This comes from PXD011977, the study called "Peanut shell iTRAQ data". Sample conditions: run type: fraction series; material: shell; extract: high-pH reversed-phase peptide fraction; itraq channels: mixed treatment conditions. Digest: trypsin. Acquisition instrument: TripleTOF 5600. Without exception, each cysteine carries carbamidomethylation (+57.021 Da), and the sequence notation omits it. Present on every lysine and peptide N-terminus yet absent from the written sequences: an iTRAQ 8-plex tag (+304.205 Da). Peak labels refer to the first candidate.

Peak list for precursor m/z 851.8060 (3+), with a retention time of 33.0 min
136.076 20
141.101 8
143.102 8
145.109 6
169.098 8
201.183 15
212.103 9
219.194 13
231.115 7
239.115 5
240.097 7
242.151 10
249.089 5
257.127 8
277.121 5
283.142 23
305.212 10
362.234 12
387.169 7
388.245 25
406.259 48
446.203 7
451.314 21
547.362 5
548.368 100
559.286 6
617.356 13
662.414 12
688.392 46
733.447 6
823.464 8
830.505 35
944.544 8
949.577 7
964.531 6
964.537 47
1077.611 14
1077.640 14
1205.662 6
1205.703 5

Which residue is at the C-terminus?
Lysine, written K.

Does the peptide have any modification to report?
Nope.

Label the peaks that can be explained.
m/z 451.314: y1 +K
m/z 548.368: y2 +P
m/z 662.414: y3 +N
m/z 733.447: y4 +A
m/z 830.505: y5 +P
m/z 944.544: y6 +N
m/z 406.259: b1 +T
m/z 617.356: b3 +PN
m/z 688.392: b4 +A
m/z 964.537: b6 +YI
m/z 1077.611: b7 +L
m/z 141.101: int PA-CO
m/z 169.098: int PA
m/z 212.103: int PN
m/z 242.151: int LQ
m/z 446.203: int PNAY
m/z 559.286: int PNAYI
m/z 136.076: imm(Y)
m/z 305.212: tag ion

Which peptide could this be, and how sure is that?
TPNAYILQQFENPANPK
Probability: 0.99
Alternative assignments: -

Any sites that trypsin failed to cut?
None present.